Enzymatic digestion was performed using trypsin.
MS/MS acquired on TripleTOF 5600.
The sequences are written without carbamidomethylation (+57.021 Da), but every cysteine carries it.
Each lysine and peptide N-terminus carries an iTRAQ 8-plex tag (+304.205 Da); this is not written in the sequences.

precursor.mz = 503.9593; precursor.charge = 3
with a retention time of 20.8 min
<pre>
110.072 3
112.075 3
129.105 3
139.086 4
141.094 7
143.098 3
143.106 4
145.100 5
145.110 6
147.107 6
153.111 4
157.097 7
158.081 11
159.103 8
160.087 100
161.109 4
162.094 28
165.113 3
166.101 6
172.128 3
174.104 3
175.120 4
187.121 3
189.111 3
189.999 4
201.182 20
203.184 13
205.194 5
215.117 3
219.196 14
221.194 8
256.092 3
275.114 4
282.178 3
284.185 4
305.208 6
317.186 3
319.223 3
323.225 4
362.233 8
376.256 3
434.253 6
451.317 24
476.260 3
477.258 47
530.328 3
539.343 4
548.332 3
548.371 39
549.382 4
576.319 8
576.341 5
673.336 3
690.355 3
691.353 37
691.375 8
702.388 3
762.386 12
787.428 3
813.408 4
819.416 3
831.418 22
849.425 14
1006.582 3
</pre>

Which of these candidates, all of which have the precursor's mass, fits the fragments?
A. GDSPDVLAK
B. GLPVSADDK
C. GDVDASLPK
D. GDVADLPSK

C, which is GDVDASLPK.

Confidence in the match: 99%
Matched peaks: 451.32 -> y1, 548.37 -> y2, 362.23 -> b1, 477.26 -> b2, 576.32 -> b3, 691.35 -> b4, 762.39 -> b5, 849.43 -> b6, 673.34 -> b4-18, 831.42 -> b6-18, 548.33 -> a3